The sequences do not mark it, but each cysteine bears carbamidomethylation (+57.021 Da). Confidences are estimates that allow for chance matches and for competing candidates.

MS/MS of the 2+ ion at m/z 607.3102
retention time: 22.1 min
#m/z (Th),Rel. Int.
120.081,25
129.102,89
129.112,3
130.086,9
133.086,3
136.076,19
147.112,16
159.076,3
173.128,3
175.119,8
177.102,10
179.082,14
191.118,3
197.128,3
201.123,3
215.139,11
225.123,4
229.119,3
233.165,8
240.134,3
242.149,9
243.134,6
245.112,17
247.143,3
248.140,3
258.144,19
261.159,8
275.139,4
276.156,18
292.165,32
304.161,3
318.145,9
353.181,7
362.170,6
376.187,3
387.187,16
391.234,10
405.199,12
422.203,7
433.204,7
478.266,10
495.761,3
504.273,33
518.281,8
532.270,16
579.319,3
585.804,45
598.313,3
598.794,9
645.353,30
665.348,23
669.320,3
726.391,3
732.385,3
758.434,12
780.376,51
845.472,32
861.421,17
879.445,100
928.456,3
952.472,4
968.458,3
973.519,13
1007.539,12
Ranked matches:
  (carb)-YKVDFIEEK (99%)
Chemical formula: C56H84N12O18; Mass error: +2.6 ppm; Bond coverage: 8 of 8; Taxon: Homo sapiens; Measured neutral mass: 1212.606 Da; Stretches of unproven order: none
Peak labels: {"147.112": "y1", "276.156": "y2", "405.199": "y3", "518.281": "y4", "665.348": "y5", "780.376": "y6", "879.445": "y7", "1007.539": "y8", "504.273": "y8^2+", "275.139": "b4^2+", "129.102": "y1-H2O", "130.086": "y1-NH3", "258.144": "y2-H2O", "387.187": "y3-H2O", "495.761": "y8-NH3^2+", "318.145": "b2-NH3", "179.082": "a1", "598.794": "precursor-NH3^2+", "215.139": "internal IE-CO", "225.123": "internal IE-H2O", "233.165": "internal FI-CO", "243.134": "internal IE", "261.159": "internal FI", "362.170": "internal VDF", "376.187": "internal DFI", "120.081": "immonium F", "136.076": "immonium Y"}

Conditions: Origin (species): Homo sapiens. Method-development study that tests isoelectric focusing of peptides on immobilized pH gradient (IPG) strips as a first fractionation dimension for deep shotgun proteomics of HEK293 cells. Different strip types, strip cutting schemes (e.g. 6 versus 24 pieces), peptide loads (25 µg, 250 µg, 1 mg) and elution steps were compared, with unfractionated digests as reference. Sample conditions: run type: fraction series; strain: HEK293; material: cells; fraction: 06. The proteins had been digested by trypsin. Fragmentation mode: HCD.